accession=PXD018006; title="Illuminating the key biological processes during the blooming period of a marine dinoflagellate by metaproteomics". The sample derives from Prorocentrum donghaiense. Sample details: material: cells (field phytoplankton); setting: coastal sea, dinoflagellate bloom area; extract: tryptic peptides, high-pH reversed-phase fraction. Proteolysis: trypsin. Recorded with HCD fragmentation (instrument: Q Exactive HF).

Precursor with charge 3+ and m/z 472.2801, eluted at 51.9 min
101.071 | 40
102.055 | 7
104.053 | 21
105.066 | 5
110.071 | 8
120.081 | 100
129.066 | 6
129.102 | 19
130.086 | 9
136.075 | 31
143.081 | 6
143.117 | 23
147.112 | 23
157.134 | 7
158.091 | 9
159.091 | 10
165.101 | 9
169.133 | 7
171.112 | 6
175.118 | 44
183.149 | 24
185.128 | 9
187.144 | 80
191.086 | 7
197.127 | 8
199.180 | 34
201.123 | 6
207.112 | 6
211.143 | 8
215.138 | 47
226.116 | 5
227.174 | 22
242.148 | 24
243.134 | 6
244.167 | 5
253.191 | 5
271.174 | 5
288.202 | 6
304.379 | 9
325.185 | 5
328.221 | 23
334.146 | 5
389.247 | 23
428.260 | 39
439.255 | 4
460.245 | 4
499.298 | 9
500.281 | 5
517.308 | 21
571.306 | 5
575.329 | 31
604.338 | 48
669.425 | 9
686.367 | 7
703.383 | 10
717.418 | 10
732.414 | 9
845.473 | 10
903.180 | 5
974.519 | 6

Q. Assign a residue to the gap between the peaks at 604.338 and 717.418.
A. gap=113.080; residue=leucine or isoleucine (L/I); residue mass=113.084

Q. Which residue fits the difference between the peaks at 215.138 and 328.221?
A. The distance between the peaks is 113.083, which fits the residue mass of leucine or isoleucine (L/I), 113.084.

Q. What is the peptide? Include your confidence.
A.
* TLLIEQLSQTLR | high

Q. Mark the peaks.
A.
- imm. Q, 101.07
- imm. E, 102.06
- y1-NH3, 158.09
- y1, 175.12
- a2, 187.14
- b2-H2O, 197.13
- b2, 215.14
- y2-NH3, 271.17
- y2, 288.20
- b3, 328.22
- y3, 389.25
- y4-H2O, 499.30
- y4-NH3, 500.28
- y4, 517.31
- y5, 604.34
- y6, 717.42
- y7, 845.47
- y8, 974.52

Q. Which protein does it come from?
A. PCI domain-containing protein (PCOR1329_LOCUS37472, A0ABN9TBF3, Prorocentrum cordatum), residues 40 to 51; it is shared, with other genes numbering 1.

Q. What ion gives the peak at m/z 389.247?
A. m/z 389.247 is labelled y3, which refers to the last 3 residues (TLR), charge 1+.